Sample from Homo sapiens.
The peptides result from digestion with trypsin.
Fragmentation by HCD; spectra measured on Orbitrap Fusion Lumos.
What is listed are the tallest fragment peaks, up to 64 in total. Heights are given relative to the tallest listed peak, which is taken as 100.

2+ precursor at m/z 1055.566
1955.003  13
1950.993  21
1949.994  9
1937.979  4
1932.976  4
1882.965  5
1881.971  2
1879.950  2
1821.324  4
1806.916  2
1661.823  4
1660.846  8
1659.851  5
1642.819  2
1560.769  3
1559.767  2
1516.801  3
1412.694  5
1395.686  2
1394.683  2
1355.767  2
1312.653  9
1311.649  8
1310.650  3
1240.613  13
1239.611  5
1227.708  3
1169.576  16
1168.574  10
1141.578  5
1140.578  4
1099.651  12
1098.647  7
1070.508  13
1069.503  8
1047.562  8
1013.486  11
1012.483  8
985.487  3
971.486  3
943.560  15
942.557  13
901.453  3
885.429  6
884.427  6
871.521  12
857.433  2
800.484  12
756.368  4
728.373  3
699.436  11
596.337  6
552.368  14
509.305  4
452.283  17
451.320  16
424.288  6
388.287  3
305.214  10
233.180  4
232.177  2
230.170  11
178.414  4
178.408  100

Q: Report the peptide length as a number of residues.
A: The peptide is 14 residues long.

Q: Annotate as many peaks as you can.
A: 451.320 y1 | 552.368 y2 | 699.436 y3 | 800.484 y4 | 871.521 y5 | 942.557 y6 | 1098.647 y8 | 452.283 b1 | 509.305 b2 | 596.337 b3 | 756.368 b4 | 884.427 b5 | 1012.483 b6 | 1069.503 b7 | 1168.574 b8 | 1239.611 b9 | 1310.650 b10 | 424.288 a1 | 728.373 a4 | 1140.578 a8 | 305.214 whole tag | 885.429 b5 M+1 | 943.560 y6 M+1 | 1141.578 a8 M+1

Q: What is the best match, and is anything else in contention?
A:
  (tmtpro)-FGSC(cam)QQGVAATFTK(tmtpro) [99%]

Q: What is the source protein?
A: Integrin alpha-6 (ITGA6, P23229), residues 185 to 198.

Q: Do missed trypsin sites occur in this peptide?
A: No site was missed.